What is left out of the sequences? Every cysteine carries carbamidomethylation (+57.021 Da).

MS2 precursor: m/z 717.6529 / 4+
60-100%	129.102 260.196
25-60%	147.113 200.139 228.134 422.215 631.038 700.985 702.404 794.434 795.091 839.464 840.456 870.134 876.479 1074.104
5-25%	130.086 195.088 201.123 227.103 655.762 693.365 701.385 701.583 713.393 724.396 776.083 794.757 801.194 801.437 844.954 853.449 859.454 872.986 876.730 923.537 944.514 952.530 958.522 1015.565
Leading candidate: NLGHWLGMLTLARNQPILHVDIDLK
Assignment confidence: very likely
Chemical formula: C130H211N37O34S; Theoretical neutral mass: 2866.5640 Da; Precursor mass error: +6.4 ppm; Matched intensity: 54%; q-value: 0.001; From protein: CCR4-NOT transcription complex subunit 1 (LOC113504324, A0A7E5WNX7); Location: 1158-1182; Organism: Trichoplusia ni; Residues whose order the peaks leave open: N1-L2, G3-H4, W5-L6, G7-L9, T10-Q15, P16-I17, V20-D23
Peak annotations:
129.102  y(1)-H2O+
130.086  y(1)-NH3+
147.113  y(1)+
195.088  GH internal
200.139  a(2)+
228.134  b(2)+
260.196  y(2)+
422.215  b(4)+
702.404  y(6)+
713.393  parent-NH3++++
839.464  y(7)+
853.449  b(15)++
870.134  b(23)+++
923.537  y(16)++
958.522  b(17)++
1074.104  y(19)++

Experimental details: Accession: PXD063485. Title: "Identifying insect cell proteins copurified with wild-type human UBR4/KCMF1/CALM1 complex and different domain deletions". The biological source of the sample is Trichoplusia ni. Conditions of this sample: strain: High Five cells; material: purified recombinant human UBR4/KCMF1/CALM1 complex with copurified insect proteins; extract: HisTrap affinity and size-exclusion purification. The digesting enzyme was trypsin. For these measurements the instrument was Orbitrap Exploris 480 and fragmentation was done by HCD.